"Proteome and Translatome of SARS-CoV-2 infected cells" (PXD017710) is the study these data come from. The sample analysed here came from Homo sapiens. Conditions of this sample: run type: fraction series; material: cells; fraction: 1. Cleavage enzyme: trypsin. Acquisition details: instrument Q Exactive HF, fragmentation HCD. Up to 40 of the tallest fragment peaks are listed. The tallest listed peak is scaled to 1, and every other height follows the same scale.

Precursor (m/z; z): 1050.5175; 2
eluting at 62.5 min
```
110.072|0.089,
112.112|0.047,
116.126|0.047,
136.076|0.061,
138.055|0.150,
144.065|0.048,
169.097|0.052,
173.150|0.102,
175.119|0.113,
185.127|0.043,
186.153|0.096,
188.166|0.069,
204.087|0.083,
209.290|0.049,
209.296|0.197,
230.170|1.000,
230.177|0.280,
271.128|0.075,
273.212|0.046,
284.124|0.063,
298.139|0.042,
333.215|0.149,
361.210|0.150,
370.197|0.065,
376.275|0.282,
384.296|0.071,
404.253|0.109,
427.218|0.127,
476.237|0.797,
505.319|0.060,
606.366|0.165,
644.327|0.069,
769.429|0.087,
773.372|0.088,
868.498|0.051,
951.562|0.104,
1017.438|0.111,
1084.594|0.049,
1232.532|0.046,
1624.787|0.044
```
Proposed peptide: [TMT6plex]-MDPAEEDTNVYTEK[TMT6plex] (0.99)
Chemical formula: C84[13C]8H144N18[15N]2O33S; Error: +3.3 ppm; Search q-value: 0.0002; Protein: Syndecan-2 (SDC2, P34741); Protein positions: 121-134; Taxon: Homo sapiens; Order taken from the database: P3-A4, E6-D7, T8-N9
Labelled peaks:
  136.076 immonium Y
  169.097 int(PA)
  230.170 tag ion
  284.124 int(DPA)
  298.139 int(PAE)
  333.215 a1
  361.210 b1
  376.275 y1
  476.237 b2
  505.319 y2
  606.366 y3
  644.327 b4
  769.429 y4
  773.372 b5
  868.498 y5
  1017.438 b7
  1232.532 b9
  1624.787 y12